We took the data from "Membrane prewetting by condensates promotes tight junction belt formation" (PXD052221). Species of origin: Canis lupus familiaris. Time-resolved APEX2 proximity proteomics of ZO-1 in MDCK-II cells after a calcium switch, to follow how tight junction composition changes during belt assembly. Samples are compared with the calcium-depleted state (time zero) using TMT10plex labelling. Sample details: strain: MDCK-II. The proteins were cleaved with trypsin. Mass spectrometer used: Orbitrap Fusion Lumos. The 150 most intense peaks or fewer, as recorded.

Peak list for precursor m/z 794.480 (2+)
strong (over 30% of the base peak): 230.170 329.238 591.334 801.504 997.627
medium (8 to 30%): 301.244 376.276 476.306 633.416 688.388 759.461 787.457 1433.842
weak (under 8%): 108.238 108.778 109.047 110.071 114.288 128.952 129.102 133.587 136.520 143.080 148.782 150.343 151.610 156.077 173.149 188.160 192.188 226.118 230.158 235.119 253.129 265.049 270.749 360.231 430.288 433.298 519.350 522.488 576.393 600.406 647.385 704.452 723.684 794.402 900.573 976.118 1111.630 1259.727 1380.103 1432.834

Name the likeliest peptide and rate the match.
  [TMT6plex]-VFDPVPAGVTK[TMT6plex] [confident]

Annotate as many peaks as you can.
internal PAG = 226.118 | whole tag = 230.170 | a(1) = 301.244 | b(1) = 329.238 | y(1) = 376.276 | b(2) = 476.306 | y(3) = 576.393 | b(3) = 591.334 | y(4) = 633.416 | b(4) = 688.388 | y(5) = 704.452 | a(5) = 759.461 | b(5) = 787.457 | y(6) = 801.504 | y(7) = 900.573 | y(8) = 997.627 | b(9) = 1111.630 | y(10) = 1259.727

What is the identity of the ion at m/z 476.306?
The annotation at m/z 476.306 is b(2), which stands for the first 2 residues (VF), charge 1+.